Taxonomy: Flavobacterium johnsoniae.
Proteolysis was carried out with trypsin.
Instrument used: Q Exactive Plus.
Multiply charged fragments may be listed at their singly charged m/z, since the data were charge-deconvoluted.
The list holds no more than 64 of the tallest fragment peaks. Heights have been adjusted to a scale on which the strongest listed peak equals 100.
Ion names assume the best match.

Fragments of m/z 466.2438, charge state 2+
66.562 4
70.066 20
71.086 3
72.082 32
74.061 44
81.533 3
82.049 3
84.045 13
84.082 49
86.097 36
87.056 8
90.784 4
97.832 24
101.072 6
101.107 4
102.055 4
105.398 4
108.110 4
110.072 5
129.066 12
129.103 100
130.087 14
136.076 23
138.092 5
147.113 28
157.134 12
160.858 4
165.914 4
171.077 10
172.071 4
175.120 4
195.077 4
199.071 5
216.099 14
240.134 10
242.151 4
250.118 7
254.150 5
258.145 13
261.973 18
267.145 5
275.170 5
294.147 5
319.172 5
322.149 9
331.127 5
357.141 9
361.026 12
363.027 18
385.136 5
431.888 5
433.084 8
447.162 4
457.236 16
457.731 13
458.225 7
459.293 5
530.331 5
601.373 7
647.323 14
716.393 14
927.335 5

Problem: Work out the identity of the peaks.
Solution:
- 147.113: y1 +K
- 275.170: y2 +Q
- 459.293: y4 +AI
- 530.331: y5 +A
- 601.373: y6 +A
- 716.393: y7 +D
- 216.099: b2 +TN
- 331.127: b3 +D
- 129.103: y1-H2O
- 130.087: y1-NH3
- 258.145: y2-NH3
- 199.071: b2-NH3
- 385.136: b4-NH3
- 74.061: a1
- 457.236: p-H2O(2+)
- 457.731: p-NH3(2+)
- 84.045: immonium Q-NH3
- 84.082: immonium K-NH3
- 86.097: immonium L/I
- 87.056: immonium N
- 101.072: immonium Q
- 101.107: immonium K

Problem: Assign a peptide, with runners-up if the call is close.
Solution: {"TNDAAAIQK": 0.99}

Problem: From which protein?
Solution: Polygalacturonase-like protein Glycoside hydrolase family 28 (Fjoh_3114, A5FF89), residues 37 to 45.

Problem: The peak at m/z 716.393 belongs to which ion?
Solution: m/z 716.393 is due to y7, that is, the last 7 residues (DAAAIQK), charge 1+.